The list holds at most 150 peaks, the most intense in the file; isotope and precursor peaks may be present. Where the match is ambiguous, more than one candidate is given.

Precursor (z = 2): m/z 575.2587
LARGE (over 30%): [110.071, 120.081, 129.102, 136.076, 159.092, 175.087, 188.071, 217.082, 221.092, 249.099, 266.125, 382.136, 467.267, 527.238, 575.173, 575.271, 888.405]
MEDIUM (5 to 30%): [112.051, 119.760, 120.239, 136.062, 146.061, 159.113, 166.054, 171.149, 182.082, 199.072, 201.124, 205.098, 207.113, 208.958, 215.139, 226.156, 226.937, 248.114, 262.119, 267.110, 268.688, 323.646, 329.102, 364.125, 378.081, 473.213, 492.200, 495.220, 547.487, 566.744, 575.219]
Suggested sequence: DEHLQHQGW - 99%
Modifications: none; Formula: C50H68N16O16; Calculated monoisotopic mass: 1148.4999 Da; Mass error: +2.5 ppm; Explained intensity: 34%; Cleavages seen: 5 of 8; Protein: RB1-inducible coiled-coil protein 1 (RB1CC1, Q8TDY2); Position in protein: 142-150; Residues whose order the peaks leave open: D1-H3, H6-Q7
Peak identities: 205.098 -> y1 | 262.119 -> y2 | 527.238 -> y4 | 382.136 -> b3 | 495.220 -> b4 | 248.114 -> b4²⁺ | 888.405 -> b7 | 473.213 -> b8²⁺ | 364.125 -> b3-H2O | 217.082 -> a2 | 566.744 -> parent-NH3²⁺ | 110.071 -> imm H | 159.092 -> imm W

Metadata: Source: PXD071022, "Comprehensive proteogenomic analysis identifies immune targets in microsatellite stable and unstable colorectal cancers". The sample is from Homo sapiens. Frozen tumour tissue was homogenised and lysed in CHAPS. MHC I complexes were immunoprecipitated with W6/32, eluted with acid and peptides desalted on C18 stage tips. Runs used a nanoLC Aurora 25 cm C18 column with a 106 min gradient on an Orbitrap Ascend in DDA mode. The sample: material: primary tumor tissue (large intestine); clinical group: colorectal adenocarcinoma; extract: HLA class I peptides (W6/32 immunoprecipitation). The peptides under study were measured in the absence of a protease digestion step. For these measurements the instrument was Orbitrap Ascend.